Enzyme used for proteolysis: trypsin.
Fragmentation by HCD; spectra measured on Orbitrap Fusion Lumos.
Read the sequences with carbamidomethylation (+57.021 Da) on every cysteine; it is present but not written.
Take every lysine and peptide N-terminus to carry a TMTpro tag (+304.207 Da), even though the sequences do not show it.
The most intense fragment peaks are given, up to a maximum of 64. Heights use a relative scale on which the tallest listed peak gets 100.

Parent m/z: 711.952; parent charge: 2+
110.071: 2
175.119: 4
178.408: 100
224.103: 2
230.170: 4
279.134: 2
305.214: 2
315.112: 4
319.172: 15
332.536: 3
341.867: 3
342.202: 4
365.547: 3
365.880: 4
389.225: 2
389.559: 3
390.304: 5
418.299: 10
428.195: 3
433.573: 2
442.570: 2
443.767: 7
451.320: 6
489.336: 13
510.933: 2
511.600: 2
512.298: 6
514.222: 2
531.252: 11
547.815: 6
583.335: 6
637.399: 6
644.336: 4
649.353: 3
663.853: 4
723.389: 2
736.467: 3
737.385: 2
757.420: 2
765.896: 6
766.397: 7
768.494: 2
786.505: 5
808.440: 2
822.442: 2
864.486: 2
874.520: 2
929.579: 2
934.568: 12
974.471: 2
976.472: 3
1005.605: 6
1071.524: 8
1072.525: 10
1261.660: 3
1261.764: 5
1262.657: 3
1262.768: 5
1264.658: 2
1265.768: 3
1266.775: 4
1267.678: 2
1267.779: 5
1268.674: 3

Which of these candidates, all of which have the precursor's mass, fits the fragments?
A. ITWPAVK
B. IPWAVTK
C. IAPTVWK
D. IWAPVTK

IAPTVWK, labeled C.

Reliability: 95%
Assigned peaks: 489.336 (b2); 934.568 (y5); 418.299 (b1); 1005.605 (y6); 451.320 (y1); 637.399 (y2); 390.304 (a1); 786.505 (b5); 736.467 (y3); 305.214 (intact tag); 768.494 (b5-H2O)